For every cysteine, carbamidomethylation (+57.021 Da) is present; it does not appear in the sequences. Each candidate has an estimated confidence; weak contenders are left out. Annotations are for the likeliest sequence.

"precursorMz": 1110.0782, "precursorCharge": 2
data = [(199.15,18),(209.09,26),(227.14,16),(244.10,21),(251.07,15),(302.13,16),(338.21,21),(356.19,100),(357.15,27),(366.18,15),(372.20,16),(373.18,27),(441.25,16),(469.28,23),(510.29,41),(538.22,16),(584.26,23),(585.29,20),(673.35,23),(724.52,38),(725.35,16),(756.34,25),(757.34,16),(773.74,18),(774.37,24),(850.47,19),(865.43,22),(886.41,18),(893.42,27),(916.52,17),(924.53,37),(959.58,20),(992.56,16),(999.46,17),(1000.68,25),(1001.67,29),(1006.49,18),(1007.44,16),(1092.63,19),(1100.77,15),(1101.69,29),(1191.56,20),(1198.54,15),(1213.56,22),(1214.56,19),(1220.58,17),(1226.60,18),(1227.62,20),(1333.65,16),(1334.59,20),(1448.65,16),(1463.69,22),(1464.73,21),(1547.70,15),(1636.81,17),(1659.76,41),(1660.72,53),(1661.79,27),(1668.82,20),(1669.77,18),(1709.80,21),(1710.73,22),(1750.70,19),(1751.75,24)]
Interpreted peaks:
ion	m/z
y2	302.13
b3-H2O	338.21
b3	356.19
b3 M+1	357.15
y3	373.18
a4	441.25
b4	469.28
y4	510.29
b5	584.26
y5	673.35
b13²⁺	724.52
b7	756.34
b7 M+1	757.34
a8	865.43
y7	886.41
b8	893.42
b17²⁺	959.58
y8	999.46
b9	1006.49
y10	1213.56
y10 M+1	1214.56
b11	1220.58
b12	1333.65
y12	1463.69
y12 M+1	1464.73
b15	1709.80
b15 M+1	1710.73
Interpretation: FAHIDGDHLTLLNVYHAFK[Label:13C(6)15N(2)] (confidence 0.99)
Modifications: a heavy SILAC label on K19 | Elemental formula: C98[13C]6H151N25[15N]2O27 | Calculated mass: 2218.1415 Da | Source protein: ATP-dependent RNA helicase DHX15 (DHX15, O43143) | Protein positions: 617-635

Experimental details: Taxonomy: Homo sapiens. Instrument = Orbitrap Fusion. Fragment tolerance: 0.5 m/z.